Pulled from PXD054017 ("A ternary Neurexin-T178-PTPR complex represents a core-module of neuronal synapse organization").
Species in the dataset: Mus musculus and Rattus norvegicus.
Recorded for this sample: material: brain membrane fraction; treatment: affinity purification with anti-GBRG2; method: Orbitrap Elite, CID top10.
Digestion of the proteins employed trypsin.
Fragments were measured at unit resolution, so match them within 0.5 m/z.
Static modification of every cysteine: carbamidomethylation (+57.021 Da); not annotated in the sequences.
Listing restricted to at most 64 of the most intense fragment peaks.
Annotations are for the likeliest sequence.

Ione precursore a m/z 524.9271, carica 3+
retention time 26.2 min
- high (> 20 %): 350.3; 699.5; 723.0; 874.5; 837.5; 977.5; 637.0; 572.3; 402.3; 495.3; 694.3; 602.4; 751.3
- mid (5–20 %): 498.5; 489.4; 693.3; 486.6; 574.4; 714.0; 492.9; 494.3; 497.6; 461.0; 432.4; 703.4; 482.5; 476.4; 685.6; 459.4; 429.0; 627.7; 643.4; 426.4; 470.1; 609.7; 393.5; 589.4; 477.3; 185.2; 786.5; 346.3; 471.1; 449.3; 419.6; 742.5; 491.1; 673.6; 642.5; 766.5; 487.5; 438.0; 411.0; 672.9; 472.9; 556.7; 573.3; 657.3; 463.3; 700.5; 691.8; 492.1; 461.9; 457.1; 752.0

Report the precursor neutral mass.
1571.759 Da; that is (m/z − 1.00728) times 3.

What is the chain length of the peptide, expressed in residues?
16 residues in total.

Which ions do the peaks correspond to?
y4 at 402.3, y6 +SL at 602.4, y7 +P at 699.5, y7^2 at 350.3, y8 +S at 786.5, y10^2 +PT at 492.9, y12^2 +CK at 637.0, y13^2 +D at 694.3, y14^2 +G at 723.0, y15^2 +G at 751.3, b9 at 874.5, b9^2 at 438.0, b10^2 +P at 486.6, b6-NH3 at 572.3, b15^2 or y14-H2O^2 at 714.0, b6-NH3 isotope at 573.3, y7 isotope at 700.5

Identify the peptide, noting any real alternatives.
AGGDCKPTSPSLPASK
Certainty: 99%

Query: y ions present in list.
y4, y6, y7, y8, y10, y12, y13, y14 and y15.